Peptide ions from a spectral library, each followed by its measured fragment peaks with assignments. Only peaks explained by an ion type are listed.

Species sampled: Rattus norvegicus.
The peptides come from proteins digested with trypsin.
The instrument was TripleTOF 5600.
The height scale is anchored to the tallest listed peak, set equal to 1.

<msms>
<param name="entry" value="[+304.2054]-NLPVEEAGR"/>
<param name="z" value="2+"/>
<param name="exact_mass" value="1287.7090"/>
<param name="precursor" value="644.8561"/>
<x>286.15 303.17 391.25 419.24 432.21 504.34 532.35 561.26 629.40 660.32 728.46 739.36 740.35 757.40 857.48 870.48 986.53</x>
<rel_int>0.170 0.317 0.188 1.000 0.229 0.292 0.272 0.147 0.097 0.132 0.106 0.105 0.211 0.520 0.069 0.207 0.084</rel_int>
<ion>"y3-NH3" "y3" "a1" "b1" "y4" "a2" "b2" "y5" "b3" "y6" "b4" "y7-H2O" "y7-NH3" "y7" "b5" "y8" "b6"</ion>
</msms>
Posterior probability: 99%

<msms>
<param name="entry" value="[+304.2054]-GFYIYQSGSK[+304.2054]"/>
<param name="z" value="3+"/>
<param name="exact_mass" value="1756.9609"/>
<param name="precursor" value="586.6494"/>
<x>136.08 145.06 292.13 305.21 362.23 396.73 451.32 481.30 509.30 538.35 595.36 644.38 664.39 672.36 682.41 785.44 793.42 948.50 955.51 973.52 1076.56</x>
<rel_int>1.000 0.058 0.135 0.128 0.685 0.061 0.278 0.542 0.901 0.150 0.185 0.437 0.083 0.945 0.250 0.562 0.088 0.186 0.026 0.036 0.058</rel_int>
<ion>"Imm-Y" "int(SG)" "int(YQ)" "tag ion" "b1" "y5-H2O²⁺" "y1" "a2" "b2" "y2" "y3" "a3" "y4-H2O" "b3" "y4" "b4" "y5-NH3" "b5" "y6-H2O" "y6" "b6"</ion>
</msms>
Posterior probability: 99%

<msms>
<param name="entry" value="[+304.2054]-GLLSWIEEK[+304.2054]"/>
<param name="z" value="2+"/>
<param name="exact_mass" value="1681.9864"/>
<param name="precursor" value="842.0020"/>
<x>305.21 362.23 447.32 451.31 475.32 560.40 580.35 588.39 647.44 657.44 675.44 691.38 709.40 822.48 974.59 1095.58 1103.66 1232.68</x>
<rel_int>0.330 1.000 0.563 0.264 0.436 0.217 0.201 0.677 0.221 0.249 0.343 0.110 0.201 0.173 0.127 0.115 0.126 0.052</rel_int>
<ion>"tag ion" "b1" "a2" "y1" "b2" "a3" "y2" "b3" "a4" "b4-H2O" "b4" "y3-H2O" "y3" "y4" "b6" "y6" "b7" "b8"</ion>
</msms>
Posterior probability: 99%

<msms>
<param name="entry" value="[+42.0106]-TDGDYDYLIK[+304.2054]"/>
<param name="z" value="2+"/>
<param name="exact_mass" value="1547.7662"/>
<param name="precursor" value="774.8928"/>
<x>136.08 241.08 259.10 316.12 431.14 442.16 451.32 564.41 594.20 677.50 691.22 840.55 955.57</x>
<rel_int>0.553 0.499 0.447 0.222 0.397 0.140 1.000 0.342 0.192 0.236 0.149 0.265 0.079</rel_int>
<ion>"Imm-Y" "b2-H2O" "b2" "b3" "b4" "int(YDY)" "y1" "y2" "b5" "y3" "b6-H2O" "y4" "y5"</ion>
</msms>
Posterior probability: 99%